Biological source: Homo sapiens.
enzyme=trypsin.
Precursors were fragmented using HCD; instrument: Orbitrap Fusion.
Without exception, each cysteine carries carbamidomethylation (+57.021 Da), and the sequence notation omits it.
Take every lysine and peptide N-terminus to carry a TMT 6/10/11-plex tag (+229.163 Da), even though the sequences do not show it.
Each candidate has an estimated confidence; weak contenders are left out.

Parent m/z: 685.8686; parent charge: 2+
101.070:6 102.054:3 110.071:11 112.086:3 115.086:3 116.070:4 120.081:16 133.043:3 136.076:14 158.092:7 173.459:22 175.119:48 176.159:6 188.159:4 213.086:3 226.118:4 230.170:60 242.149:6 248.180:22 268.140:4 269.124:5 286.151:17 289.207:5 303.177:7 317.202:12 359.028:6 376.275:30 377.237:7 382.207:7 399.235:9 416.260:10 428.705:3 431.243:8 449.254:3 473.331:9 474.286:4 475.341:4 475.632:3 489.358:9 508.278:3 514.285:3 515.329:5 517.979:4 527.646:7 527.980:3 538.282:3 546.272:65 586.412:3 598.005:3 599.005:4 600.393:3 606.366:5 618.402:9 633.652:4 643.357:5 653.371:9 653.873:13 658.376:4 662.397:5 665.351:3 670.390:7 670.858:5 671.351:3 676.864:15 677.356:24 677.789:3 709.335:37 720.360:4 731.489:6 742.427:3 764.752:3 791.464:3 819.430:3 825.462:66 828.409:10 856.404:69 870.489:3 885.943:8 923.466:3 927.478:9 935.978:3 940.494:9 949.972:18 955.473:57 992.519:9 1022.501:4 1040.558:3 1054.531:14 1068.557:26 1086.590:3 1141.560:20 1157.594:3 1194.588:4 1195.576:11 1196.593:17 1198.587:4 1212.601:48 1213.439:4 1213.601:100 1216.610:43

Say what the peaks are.
immonium Q 101.070; immonium R-NH3 112.086; immonium F 120.081; immonium Y 136.076; y1-NH3 158.092; y1 175.119; intact tag 230.170; LQ internal 242.149; y2-NH3 286.151; a1 289.207; y2 303.177; b1 317.202; y3-NH3 399.235; y3 416.260; b2 431.243; y4 515.329; b3 546.272; y5 662.397; precursor-H2O^2 676.864; precursor-NH3^2 677.356; b4 709.335; y6 825.462; a5 828.409; b5 856.404; y7-NH3 923.466; a6 927.478; y7 940.494; b6 955.473; a7 1040.558; y8 1054.531; b7 1068.557

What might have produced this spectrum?
SNDYFVLQR (99%)